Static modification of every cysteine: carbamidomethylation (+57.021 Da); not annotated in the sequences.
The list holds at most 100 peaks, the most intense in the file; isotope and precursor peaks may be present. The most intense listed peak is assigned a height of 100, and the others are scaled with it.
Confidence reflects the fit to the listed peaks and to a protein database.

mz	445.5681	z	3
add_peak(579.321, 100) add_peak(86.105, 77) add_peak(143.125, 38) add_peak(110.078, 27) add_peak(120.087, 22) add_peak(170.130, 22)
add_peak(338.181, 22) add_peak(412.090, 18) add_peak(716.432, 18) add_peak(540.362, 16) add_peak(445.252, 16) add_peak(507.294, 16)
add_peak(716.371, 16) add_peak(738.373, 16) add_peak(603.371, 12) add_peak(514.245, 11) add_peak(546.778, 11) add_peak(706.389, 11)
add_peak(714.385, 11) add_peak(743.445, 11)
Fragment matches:
* 338.181 = y2
* 579.321 = y5
* 716.371 = y6
* 546.778 = y10++
First choice: IEAGTFHAVAYR, highly likely
Mods: none
Chemical formula: C61H91N17O17
Monoisotopic mass: 1333.6779 Da
Error: +3.4 ppm
Explained intensity: 30%
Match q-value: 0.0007

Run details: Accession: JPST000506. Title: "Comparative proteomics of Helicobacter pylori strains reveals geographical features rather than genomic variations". Digestion: trypsin.